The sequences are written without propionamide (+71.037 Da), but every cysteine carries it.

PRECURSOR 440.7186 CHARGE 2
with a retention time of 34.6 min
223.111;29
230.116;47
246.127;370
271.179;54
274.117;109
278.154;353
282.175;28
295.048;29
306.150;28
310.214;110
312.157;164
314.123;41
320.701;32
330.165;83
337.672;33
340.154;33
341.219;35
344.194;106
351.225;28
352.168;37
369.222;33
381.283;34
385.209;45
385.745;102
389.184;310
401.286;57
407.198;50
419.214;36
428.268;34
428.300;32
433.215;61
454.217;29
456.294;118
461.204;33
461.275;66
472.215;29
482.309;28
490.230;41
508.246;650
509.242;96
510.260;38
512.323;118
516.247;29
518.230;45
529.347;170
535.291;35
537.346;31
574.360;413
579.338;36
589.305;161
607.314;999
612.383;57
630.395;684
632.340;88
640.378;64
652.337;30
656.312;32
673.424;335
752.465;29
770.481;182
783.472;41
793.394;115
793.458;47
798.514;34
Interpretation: SWVTEMK (secure)
PTMs: none | Explained intensity: 46% | Backbone bonds with an ion: 5 of 6 | Source protein: Spectrin alpha chain, non-erythrocytic 1 (SPTAN1, Q13813) | Position in protein: 375-381 | Organism: Homo sapiens | Neutral mass: 879.423 Da | Order not shown by the fragments: M6-K7
Ion assignments:
223.111;29 ?
230.116;47 ?
246.127;370 a2
271.179;54 ?
274.117;109 b2
278.154;353 y2
282.175;28 ?
295.048;29 ?
306.150;28 ?
310.214;110 ?
312.157;164 VTE-H2O internal
314.123;41 ?
320.701;32 ?
330.165;83 VTE internal
337.672;33 ?
340.154;33 ?
341.219;35 ?
344.194;106 ?
351.225;28 ?
352.168;37 ?
369.222;33 ?
381.283;34 ?
385.209;45 ?
385.745;102 ?
389.184;310 y3-H2O
401.286;57 ?
407.198;50 y3
419.214;36 ?
428.268;34 ?
428.300;32 ?
433.215;61 ?
454.217;29 ?
456.294;118 ?
461.204;33 ?
461.275;66 ?
472.215;29 ?
482.309;28 ?
490.230;41 y4-H2O
508.246;650 y4
509.242;96 ?
510.260;38 ?
512.323;118 ?
516.247;29 WVTE internal
518.230;45 ?
529.347;170 ?
535.291;35 ?
537.346;31 ?
574.360;413 ?
579.338;36 ?
589.305;161 y5-H2O
607.314;999 y5
612.383;57 ?
630.395;684 ?
632.340;88 ?
640.378;64 ?
652.337;30 ?
656.312;32 ?
673.424;335 ?
752.465;29 ?
770.481;182 ?
783.472;41 ?
793.394;115 y6
793.458;47 ?
798.514;34 ?

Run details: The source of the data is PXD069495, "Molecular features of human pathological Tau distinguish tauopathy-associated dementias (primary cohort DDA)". Sample from Homo sapiens. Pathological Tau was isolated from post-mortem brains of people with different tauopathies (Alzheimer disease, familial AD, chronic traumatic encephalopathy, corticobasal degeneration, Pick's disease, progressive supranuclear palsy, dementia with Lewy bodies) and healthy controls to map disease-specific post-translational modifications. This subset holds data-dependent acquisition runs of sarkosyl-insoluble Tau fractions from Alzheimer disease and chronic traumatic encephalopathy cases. Recorded for this sample: material: cerebral cortex; clinical group: Alzheimer disease; extract: sarkosyl-insoluble fraction. Enzyme used for proteolysis: trypsin. MS instrument: timsTOF Pro.